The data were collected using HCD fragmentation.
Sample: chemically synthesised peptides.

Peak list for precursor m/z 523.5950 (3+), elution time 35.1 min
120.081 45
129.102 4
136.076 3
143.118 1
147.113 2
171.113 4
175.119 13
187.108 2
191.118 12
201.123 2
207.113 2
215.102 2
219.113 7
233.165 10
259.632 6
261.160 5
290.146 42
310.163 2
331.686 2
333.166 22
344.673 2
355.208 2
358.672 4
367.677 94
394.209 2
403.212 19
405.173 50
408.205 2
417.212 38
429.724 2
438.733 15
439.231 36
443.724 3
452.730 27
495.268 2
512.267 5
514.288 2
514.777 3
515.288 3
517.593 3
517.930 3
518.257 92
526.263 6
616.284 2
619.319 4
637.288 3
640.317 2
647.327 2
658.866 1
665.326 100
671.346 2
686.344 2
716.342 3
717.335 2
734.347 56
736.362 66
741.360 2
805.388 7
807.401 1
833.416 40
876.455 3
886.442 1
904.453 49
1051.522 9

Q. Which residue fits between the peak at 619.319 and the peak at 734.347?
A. The observed gap, 115.028, agrees with the residue mass of aspartate (D), 115.027.

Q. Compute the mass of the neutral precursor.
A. Using (m/z − 1.00728) × 3, the mass is 1567.763 Da.

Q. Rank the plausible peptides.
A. PTRYTDVAFLDDR 98%

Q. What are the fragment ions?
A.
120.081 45 F immonium
129.102 4 ?
136.076 3 Y immonium
143.118 1 ?
147.113 2 ?
171.113 4 a2
175.119 13 y1
187.108 2 int DV-CO
191.118 12 int AF-CO
201.123 2 ?
207.113 2 ?
215.102 2 int DV
219.113 7 int AF
233.165 10 int FL-CO
259.632 6 y4^2
261.160 5 int FL
290.146 42 y2
310.163 2 b5^2
331.686 2 ?
333.166 22 y5^2
344.673 2 ?
355.208 2 b3
358.672 4 b6-H2O^2
367.677 94 b6^2
394.209 2 ?
403.212 19 ?
405.173 50 y3
408.205 2 b7-H2O^2
417.212 38 b7^2
429.724 2 ?
438.733 15 ?
439.231 36 ?
443.724 3 b8-H2O^2
452.730 27 b8^2
495.268 2 ?
512.267 5 ?
514.288 2 ?
514.777 3 ?
515.288 3 ?
517.593 3 prec-H2O^3
517.930 3 prec-H2O^3 M+1
518.257 92 y4
526.263 6 b9^2
616.284 2 ?
619.319 4 b5
637.288 3 ?
640.317 2 b11^2
647.327 2 ?
658.866 1 ?
665.326 100 y5
671.346 2 ?
686.344 2 ?
716.342 3 b6-H2O
717.335 2 ?
734.347 56 b6
736.362 66 y6
741.360 2 ?
805.388 7 ?
807.401 1 ?
833.416 40 b7
876.455 3 a8
886.442 1 b8-H2O
904.453 49 b8
1051.522 9 b9

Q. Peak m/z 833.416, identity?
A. The peak at m/z 833.416 is assigned to b7, which represents the first 7 residues (PTRYTDV), charge 1+.